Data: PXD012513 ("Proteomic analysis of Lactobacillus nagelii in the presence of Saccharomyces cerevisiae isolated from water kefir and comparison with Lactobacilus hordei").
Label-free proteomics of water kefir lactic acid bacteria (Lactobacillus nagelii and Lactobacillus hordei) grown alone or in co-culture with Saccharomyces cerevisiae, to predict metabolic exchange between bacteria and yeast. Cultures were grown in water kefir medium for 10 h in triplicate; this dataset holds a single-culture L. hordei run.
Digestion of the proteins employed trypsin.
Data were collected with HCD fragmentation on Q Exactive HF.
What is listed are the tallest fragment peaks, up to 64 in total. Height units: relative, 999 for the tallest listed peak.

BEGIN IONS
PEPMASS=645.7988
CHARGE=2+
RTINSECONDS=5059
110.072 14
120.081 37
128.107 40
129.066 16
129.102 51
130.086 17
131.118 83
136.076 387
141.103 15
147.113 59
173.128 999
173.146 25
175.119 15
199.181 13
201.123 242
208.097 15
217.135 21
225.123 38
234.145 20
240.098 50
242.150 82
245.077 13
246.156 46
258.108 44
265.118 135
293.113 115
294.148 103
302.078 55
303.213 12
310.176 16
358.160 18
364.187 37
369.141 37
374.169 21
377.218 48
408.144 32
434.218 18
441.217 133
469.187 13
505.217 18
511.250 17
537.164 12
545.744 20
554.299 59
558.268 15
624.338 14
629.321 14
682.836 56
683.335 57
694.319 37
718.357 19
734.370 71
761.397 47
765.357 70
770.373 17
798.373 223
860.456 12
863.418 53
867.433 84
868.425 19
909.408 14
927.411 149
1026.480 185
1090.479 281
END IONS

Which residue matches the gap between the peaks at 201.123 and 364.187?
The match is tyrosine (Y): gap 163.064, residue mass 163.063.

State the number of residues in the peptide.
Its length is 10 residues.

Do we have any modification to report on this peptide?
Yes, modified as follows: oxidation on M9.

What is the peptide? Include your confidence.
SIYEDELFM(+15.99)K (prob. 0.99)

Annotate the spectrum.
120.081 imm(F)
129.102 y1-H2O
130.086 y1-NH3
136.076 imm(Y)
147.113 y1
173.128 a2
201.123 b2
245.077 int. ED
265.118 int. YE-CO
293.113 int. YE
294.148 y2
358.160 int. DEL
364.187 b3
377.218 y3-CH4SO
441.217 y3
545.744 y8^2
554.299 y4
683.335 y5
734.370 y6-CH4SO
798.373 y6
863.418 y7-CH4SO
909.408 y7-H2O
927.411 y7
1026.480 y8-CH4SO
1090.479 y8